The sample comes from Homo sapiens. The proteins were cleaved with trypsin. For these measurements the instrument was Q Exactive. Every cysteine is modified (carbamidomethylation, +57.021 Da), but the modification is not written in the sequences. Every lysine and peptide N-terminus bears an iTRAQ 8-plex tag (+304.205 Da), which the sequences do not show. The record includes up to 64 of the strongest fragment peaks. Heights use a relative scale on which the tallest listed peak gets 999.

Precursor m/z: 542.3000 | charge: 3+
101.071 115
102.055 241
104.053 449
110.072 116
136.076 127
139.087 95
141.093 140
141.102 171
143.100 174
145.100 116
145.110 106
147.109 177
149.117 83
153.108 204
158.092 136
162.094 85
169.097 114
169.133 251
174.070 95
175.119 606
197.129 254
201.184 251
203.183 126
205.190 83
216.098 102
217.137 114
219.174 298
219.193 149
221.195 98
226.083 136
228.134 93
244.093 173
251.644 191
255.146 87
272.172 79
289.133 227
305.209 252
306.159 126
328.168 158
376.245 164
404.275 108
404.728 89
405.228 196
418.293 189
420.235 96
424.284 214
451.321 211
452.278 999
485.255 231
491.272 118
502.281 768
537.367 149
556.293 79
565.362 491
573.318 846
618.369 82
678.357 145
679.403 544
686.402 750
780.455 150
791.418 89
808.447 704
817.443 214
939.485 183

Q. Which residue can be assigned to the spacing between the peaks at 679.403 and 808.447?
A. It works out to 129.044, which fits glutamate (E) (residue mass 129.043).

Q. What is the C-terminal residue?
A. That is arginine (R).

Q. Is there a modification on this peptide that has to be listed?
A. No modifications to list.

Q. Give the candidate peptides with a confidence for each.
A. FLNEMIAPVMR, probability 99%

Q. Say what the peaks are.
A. 175.119 y1; 306.159 y2; 405.228 y3; 502.281 y4; 251.644 y4++; 573.318 y5; 686.402 y6; 817.443 y7; 452.278 b1; 565.362 b2; 679.403 b3; 808.447 b4; 939.485 b5; 158.092 y1-NH3; 289.133 y2-NH3; 485.255 y4-NH3; 556.293 y5-NH3; 791.418 b4-NH3; 424.284 a1; 537.367 a2; 780.455 a4; 141.102 internal-AP-CO; 169.097 internal-AP; 169.133 internal-PV-CO; 197.129 internal-PV; 216.098 internal-NE-CO; 226.083 internal-NE-H2O; 228.134 internal-LN; 244.093 internal-NE; 328.168 internal-PVM; 102.055 immonium E; 104.053 immonium M

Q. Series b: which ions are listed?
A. b1, b2, b3, b4 and b5.

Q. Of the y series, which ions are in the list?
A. y1, y2, y3, y4, y5, y6 and y7.